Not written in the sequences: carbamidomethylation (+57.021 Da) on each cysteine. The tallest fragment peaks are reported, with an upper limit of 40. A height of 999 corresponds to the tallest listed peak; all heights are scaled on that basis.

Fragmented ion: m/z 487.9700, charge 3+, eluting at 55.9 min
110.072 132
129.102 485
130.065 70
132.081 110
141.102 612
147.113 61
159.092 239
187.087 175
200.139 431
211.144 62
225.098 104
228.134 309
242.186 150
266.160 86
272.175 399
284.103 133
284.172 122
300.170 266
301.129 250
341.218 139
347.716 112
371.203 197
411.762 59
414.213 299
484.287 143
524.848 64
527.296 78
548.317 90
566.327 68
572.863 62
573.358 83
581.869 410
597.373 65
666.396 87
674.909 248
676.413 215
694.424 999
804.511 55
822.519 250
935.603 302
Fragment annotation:
694.424,y6
129.102,y1-H2O
200.139,int. NI-CO
581.869,y10++
272.175,a2
228.134,int. NI
935.603,y8
414.213,b3
300.170,b2
301.129,int. WN
822.519,y7
674.909,y11++
159.092,immonium W
676.413,y6-H2O
371.203,y3
242.186,int. LK
484.287,y4
341.218,int. NIL
110.072,immonium H
284.172,y2
347.716,y6++
225.098,int. SH
548.317,int. PLISH
666.396,y11-NH3++
266.160,y2-H2O
573.358,y10-NH3++
527.296,b4
597.373,y5
524.848,y9++
211.144,int. PL
572.863,y10-H2O++
147.113,y1
411.762,y7++
804.511,y7-H2O
Proposed sequence: LWNILKPLISHK (0.99)
Formula: C71H116N18O15; Precursor mass error: +1.0 ppm; Organism: Homo sapiens; Measured neutral mass: 1460.888 Da; Order not shown by the fragments: none

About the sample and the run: The sample was sourced from Homo sapiens. Peptide fragmentation: HCD.